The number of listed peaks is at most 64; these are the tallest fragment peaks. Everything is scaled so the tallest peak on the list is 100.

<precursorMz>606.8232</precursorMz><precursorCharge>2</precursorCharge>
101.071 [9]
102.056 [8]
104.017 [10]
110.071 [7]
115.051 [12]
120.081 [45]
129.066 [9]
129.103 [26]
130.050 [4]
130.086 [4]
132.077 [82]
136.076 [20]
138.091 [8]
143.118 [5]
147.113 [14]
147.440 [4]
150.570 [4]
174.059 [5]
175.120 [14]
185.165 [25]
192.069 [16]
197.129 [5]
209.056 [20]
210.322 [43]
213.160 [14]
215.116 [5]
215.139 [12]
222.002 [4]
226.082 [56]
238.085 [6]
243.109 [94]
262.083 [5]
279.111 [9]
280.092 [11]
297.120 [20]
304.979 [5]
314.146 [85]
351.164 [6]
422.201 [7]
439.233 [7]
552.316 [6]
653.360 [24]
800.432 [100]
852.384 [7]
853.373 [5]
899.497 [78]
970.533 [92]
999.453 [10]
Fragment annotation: 439.233 [y3], 552.316 [y4], 653.360 [y5], 800.432 [y6], 899.497 [y7], 970.533 [y8], 243.109 [b2], 314.146 [b3], 102.056 [y1-H2O], 422.201 [y3-NH3], 226.082 [b2-NH3], 297.120 [b3-NH3], 215.116 [a2], 197.129 [int. TI-H2O], 215.139 [int. TI], 101.071 [imm. Q], 120.081 [imm. F], 136.076 [imm. Y]
Proposed peptide: NQAVFTIYRT - 0.99
PTMs: none
Formula: C55H85N15O16
Calculated monoisotopic mass: 1211.6299 Da
Bonds covered: 6 of 9
Protein's organism: Bacillus subtilis

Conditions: This one is from Bacillus subtilis subsp. subtilis str. 168. Experimental condition: strain: 168. Protease used: trypsin. Analysis was carried out on Q Exactive.